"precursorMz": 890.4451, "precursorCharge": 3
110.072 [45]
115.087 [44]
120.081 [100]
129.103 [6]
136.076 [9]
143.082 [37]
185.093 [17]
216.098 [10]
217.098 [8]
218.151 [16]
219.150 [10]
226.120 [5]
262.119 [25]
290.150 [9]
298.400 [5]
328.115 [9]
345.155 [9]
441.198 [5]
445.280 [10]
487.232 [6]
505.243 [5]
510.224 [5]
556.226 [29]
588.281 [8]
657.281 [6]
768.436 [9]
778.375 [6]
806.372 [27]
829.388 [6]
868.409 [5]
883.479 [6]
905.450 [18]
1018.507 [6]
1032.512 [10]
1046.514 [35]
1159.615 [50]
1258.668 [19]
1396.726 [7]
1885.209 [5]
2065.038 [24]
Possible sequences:
* [Carbamyl]-VFNTTPDDLDLHVIYDVSHNIAK (probable, 85%)
Chemical formula: C119H181N31O39
Share of listed intensity explained: 75%
Backbone bonds with an ion: 11 of 22
Organism: Homo sapiens
Precursor neutral mass: 2668.313 Da
Explained peaks: imm. F 120.081, y10 1159.615, imm. H 110.072, a1 115.087, b1 143.082, y9 1046.514, int. PDDLD 556.226, int. FN 262.119, y11 1258.668, y2 218.151, y4 445.280, int. NT 216.098, y18(2+) 1032.512, int. PDD 328.115, imm. Y 136.076, b2 290.150, y7 768.436, b5-H2O 588.281, b4-H2O 487.232, y1-H2O 129.103, y8 883.479, b4 505.243, int. PDDL 441.198

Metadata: Sample source (organism): Homo sapiens. Experimental condition: strain: MCF7; material: whole cell lysate; extract: affinity pull-down on immobilised UNC0965 (biotinylated UNC0638). enzyme=trypsin. The mass spectrometer used for acquisition was Q Exactive. Processing: isotope clusters collapsed and converted to charge 1; other peaks left as measured.